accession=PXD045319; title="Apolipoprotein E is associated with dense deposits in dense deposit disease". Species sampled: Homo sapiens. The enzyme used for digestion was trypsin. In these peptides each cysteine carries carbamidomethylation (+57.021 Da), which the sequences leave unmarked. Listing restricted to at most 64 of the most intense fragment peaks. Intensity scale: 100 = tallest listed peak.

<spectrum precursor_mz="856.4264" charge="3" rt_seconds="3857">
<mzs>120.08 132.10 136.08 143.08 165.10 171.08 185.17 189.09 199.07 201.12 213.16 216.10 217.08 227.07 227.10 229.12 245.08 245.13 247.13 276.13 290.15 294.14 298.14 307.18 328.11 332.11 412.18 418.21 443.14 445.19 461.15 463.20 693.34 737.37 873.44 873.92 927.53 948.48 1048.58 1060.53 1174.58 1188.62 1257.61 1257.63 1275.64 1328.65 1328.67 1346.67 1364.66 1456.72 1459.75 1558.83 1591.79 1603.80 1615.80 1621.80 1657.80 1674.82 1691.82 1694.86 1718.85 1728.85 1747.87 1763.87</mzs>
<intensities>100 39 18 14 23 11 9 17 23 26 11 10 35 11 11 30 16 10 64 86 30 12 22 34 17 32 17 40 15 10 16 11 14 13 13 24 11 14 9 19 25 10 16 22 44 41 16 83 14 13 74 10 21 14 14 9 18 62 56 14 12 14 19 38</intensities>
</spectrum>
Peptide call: AAFQPEANPSHLTLNTALVESEDL (0.90)
Modified residues: none
Molecular formula: C112H175N29O40
Calculated monoisotopic mass: 2566.2551 Da
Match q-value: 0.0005
From protein: Palladin (PALLD, Q8WX93)
Position in protein: 1360-1383
Taxon: Homo sapiens
Annotated peaks:
y1: 132.10
y2: 247.13
y4: 463.20
b2: 143.08
b3: 290.15
b4: 418.21
b13: 1364.66
b15: 1591.79
b17: 1763.87
y2-H2O: 229.12
y4-H2O: 445.19
b16-H2O: 1674.82
b17-H2O²⁺: 873.44
b17-NH3²⁺: 873.92
internal LV-CO: 185.17
internal ES-CO: 189.09
internal ES-H2O: 199.07
internal LV: 213.16
internal NT: 216.10
internal ES: 217.08
internal ED-H2O: 227.07
internal PE: 227.10
internal ED: 245.08
internal FQ: 276.13
internal PEA: 298.14
internal SED: 332.11
internal PEAN: 412.18
internal ESED: 461.15
imm. F: 120.08